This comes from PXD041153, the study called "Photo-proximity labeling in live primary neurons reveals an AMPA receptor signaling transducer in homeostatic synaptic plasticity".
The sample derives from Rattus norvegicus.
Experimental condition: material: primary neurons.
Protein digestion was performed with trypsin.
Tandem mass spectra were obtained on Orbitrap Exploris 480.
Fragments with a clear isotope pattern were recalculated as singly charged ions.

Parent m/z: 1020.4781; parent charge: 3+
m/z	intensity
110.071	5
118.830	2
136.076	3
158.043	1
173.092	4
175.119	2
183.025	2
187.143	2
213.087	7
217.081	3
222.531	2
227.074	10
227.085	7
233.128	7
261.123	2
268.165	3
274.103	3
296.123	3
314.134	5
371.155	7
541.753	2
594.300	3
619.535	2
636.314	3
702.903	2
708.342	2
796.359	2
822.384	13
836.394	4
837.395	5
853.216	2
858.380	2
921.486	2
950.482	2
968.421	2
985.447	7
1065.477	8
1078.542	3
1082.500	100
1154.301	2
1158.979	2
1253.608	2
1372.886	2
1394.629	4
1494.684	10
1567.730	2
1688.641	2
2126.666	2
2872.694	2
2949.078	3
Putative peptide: (+42.01)-M(+15.99)AFHIHTWEAGSC(+57.02)PSWIVNRHPDPR
Confidence: tentative
Neutral mass: 3058.412 Da
Fragment annotation: immonium H (110.071); y1 (175.119); PD internal (213.087); b8 2+ (541.753); b5-CH4SO (594.300); b8 (1082.500); b23 2+ (1394.629)